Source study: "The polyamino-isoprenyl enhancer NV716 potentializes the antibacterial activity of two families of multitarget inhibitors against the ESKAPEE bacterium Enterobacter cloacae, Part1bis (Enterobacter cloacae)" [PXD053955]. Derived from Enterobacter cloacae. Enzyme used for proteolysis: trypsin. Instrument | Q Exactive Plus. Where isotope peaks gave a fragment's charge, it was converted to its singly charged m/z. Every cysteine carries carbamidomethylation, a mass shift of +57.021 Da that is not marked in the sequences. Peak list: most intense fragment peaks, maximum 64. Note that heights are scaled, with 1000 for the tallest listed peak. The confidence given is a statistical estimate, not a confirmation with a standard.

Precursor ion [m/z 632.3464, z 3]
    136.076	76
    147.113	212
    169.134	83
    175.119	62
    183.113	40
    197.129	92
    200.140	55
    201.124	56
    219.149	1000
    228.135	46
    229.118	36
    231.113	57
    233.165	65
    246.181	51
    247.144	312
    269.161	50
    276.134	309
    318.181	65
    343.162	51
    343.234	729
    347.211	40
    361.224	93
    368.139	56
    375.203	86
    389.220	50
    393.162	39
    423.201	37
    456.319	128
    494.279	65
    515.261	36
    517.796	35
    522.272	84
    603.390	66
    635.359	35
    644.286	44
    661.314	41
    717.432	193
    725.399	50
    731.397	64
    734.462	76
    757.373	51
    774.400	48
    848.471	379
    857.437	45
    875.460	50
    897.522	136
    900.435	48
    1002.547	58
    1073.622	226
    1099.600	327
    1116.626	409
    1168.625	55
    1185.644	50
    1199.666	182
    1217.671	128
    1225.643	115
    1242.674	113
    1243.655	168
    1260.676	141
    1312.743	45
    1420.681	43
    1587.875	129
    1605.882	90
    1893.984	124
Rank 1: FVAGFIGSPK[Carbamyl]MNFLPVK
Conf.: 90%
Molecular formula: C91H139N21O21S
Calculated monoisotopic mass: 1894.0175 Da
Mass error: -0.1 ppm
Explained intensity: 69%
Backbone bonds with an ion: 13 of 16
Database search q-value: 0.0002
Peak assignments:
- 147.113: y1
- 169.134: internal PV-CO
- 197.129: internal PV
- 219.149: a2
- 228.135: internal VAG
- 246.181: y2
- 247.144: b2
- 269.161: internal PK[Carbamyl]
- 276.134: internal AGF
- 318.181: b3
- 343.234: y3
- 347.211: a4
- 375.203: b4
- 389.220: internal AGFI
- 393.162: internal MNF
- 456.319: y4
- 494.279: a5
- 522.272: b5
- 603.390: y5
- 635.359: b6
- 661.314: internal PK[Carbamyl]MNF
- 717.432: y6
- 774.400: internal PK[Carbamyl]MNFL
- 848.471: y7
- 1002.547: y8-NH3
- 1099.600: y9-NH3
- 1116.626: y9
- 1185.644: y10-H2O
- 1242.674: y11-H2O
- 1243.655: y11-NH3
- 1260.676: y11